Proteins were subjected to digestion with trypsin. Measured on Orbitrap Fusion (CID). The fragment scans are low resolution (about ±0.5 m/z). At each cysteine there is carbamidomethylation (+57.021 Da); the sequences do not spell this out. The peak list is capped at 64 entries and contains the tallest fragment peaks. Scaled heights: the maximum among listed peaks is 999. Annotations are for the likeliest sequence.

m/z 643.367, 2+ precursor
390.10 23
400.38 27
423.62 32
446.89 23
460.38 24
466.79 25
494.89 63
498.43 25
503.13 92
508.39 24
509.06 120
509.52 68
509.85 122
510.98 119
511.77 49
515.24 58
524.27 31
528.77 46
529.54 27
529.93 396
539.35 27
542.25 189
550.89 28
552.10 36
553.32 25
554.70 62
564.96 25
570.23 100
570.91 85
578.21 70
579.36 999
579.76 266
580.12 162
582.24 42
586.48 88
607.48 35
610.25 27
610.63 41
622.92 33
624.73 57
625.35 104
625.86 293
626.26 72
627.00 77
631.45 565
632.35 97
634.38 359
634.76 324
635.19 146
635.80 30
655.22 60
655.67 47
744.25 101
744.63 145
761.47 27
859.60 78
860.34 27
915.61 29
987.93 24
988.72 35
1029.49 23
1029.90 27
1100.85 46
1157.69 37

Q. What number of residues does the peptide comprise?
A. Peptide length = 12 residues.

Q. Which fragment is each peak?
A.
524.27 → b5-H2O
542.25 → b5
579.36 → y11++
631.45 → y6
632.35 → y6 iso1
634.38 → parent-H2O++
744.63 → y7
859.60 → y8
1157.69 → y11

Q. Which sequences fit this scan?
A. KGIQDIPSGSRK, probability 99%

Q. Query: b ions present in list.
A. b5.

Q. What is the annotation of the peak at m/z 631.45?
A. Ion y6 is the peak at m/z 631.45: the last 6 residues (PSGSRK), charge 1+.